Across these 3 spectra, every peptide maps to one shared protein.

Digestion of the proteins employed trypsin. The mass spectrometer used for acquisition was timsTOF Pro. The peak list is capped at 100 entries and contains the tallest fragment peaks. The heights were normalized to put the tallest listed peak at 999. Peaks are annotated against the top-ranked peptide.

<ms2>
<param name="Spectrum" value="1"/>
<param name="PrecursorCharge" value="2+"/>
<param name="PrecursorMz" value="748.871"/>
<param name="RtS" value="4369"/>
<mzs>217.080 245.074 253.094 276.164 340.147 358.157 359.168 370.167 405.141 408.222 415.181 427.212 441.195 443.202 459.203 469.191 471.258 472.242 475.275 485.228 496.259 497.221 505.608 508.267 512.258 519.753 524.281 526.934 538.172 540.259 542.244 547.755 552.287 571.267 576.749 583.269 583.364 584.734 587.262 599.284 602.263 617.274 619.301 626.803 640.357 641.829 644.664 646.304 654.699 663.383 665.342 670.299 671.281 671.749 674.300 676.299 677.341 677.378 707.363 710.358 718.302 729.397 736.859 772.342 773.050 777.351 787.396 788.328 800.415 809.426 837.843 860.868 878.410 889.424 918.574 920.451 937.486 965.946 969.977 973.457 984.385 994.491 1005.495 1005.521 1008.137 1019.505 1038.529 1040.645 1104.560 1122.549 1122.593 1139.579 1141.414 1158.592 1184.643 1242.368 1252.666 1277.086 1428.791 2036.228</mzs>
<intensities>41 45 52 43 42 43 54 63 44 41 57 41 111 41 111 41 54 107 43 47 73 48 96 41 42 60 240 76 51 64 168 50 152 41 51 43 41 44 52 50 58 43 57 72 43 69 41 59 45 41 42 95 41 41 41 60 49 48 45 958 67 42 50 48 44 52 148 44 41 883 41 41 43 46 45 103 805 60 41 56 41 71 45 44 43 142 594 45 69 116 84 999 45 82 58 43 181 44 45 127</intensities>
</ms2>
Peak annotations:
  276.16 y2 +TR
  524.28 y4 +TF
  710.36 y5 +W
  809.43 y6 +V
  937.49 y7 +Q
  1038.53 y8 +T
  1139.58 y9 +T
  1252.67 y10 +I
  245.07 b2 +DE
  358.16 b3 +I
  459.20 b4 +T
  973.46 b8
  920.45 y7-NH3
  1122.55 y9-NH3
  340.15 b3-H2O
  441.20 b4-H2O
  542.24 b5-H2O
  670.30 b6-H2O
  671.28 b6-NH3
  217.08 a2
Assignment: DEITTQVWTFTR
Confidence in the match: 99%
Also possible: none close

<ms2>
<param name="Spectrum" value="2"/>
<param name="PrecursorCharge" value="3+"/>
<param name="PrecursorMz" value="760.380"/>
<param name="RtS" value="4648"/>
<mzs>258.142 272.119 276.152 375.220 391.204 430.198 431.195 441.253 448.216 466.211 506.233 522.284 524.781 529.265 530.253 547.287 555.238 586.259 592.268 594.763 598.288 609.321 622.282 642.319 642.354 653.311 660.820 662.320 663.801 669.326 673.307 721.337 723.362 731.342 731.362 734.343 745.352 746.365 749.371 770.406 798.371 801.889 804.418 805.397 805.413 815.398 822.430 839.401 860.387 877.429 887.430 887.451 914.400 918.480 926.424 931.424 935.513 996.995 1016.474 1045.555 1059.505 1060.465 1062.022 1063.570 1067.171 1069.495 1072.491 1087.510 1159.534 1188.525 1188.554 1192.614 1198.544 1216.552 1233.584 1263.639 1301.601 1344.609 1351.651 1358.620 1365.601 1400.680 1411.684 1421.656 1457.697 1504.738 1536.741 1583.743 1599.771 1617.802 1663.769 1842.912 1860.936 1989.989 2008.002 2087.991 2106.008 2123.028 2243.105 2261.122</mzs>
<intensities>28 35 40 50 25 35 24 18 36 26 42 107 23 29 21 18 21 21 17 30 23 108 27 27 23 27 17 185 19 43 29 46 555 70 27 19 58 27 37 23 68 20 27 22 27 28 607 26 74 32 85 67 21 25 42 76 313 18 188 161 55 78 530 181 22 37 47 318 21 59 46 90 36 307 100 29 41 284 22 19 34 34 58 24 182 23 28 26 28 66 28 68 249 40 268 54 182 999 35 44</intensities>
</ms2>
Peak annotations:
  276.15 y2 +EK
  375.22 y3 +V
  522.28 y4 +F
  609.32 y5 +S
  723.36 y6 +N
  822.43 y7 +V
  935.51 y8 +L
  1063.57 y9 +Q
  1192.61 y10 +E
  1263.64 y11 +A
  1617.80 y14 +PQE
  887.45 y15²⁺ +R
  1860.94 y16 +S
  2008.00 y17 +F
  2123.03 y18 +D
  1062.02 y18²⁺
  272.12 b3 +GVD
  662.32 b6 +FSR
  887.43 b8 +PQ
  1016.47 b9 +E
  1087.51 b10 +A
  1216.55 b11 +E
  1344.61 b12 +Q
  1457.70 b13 +L
  258.14 y2-H2O
  804.42 y7-H2O
  805.40 y7-NH3
  918.48 y8-NH3
  1045.56 y9-H2O
  1842.91 y16-H2O
  1989.99 y17-H2O
  2106.01 y18-NH3
  1069.50 b10-H2O
  1198.54 b11-H2O
  663.80 b12-H2O²⁺
  1188.55 a11
  391.20 int(FSR)
  448.22 int(VNSF)
  506.23 int(DFSR)
  555.24 int(PQEAE)
Assignment: GVDFSRPQEAEQLVNSFVEK
Confidence in the match: 99%
Also possible: none close

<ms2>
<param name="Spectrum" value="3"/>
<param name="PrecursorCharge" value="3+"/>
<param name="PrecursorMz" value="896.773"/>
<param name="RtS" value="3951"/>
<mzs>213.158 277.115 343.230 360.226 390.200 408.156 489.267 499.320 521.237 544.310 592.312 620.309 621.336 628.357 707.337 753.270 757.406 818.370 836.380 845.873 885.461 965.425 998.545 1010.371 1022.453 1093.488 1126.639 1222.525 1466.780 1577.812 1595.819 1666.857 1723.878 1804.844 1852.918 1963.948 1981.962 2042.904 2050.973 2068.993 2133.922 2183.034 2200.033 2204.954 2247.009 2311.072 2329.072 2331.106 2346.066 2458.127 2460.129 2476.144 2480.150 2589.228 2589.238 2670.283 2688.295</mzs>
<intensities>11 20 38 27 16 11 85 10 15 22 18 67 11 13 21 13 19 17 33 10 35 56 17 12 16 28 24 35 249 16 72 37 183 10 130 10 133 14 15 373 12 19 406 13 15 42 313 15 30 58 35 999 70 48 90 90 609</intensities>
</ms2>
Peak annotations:
  343.23 y3 +PVK
  499.32 y5 +GV
  628.36 y6 +E
  757.41 y7 +E
  885.46 y8 +Q
  998.55 y9 +I
  1126.64 y10 +K
  621.34 y11²⁺ +D
  1466.78 y13 +PQ
  1595.82 y14 +E
  1666.86 y15 +A
  1723.88 y16 +G
  1852.92 y17 +E
  1981.96 y18 +E
  2068.99 y19 +S
  2200.03 y20 +M
  2329.07 y21 +E
  2476.14 y22 +F
  2589.24 y23 +L
  213.16 b2 +VL
  360.23 b3 +F
  489.27 b4 +E
  620.31 b5 +M
  707.34 b6 +S
  836.38 b7 +E
  965.43 b8 +E
  1022.45 b9 +G
  1093.49 b10 +A
  1222.53 b11 +E
  845.87 b15²⁺
  2247.01 b20
  2346.07 b21 +V
  1577.81 y14-H2O
  1963.95 y18-H2O
  2050.97 y19-H2O
  2311.07 y21-H2O
  2458.13 y22-H2O
  818.37 b7-H2O
  592.31 a5
  2688.30 p
  277.12 int(FE)
  390.20 int(LFE)
  408.16 int(FEM)
  521.24 int(LFEM)
Assignment: VLFEMSEEGAEPQDKIQEEGVPVK
Confidence in the match: 99%
Also possible: none close

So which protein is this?
Angiotensinogen (agt, A0A8D0DFR4, Sander lucioperca).

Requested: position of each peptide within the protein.
DEITTQVWTFTR (179-190), GVDFSRPQEAEQLVNSFVEK (214-233), VLFEMSEEGAEPQDKIQEEGVPVK (412-435).

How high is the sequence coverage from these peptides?
Coverage 12% (56/465 residues).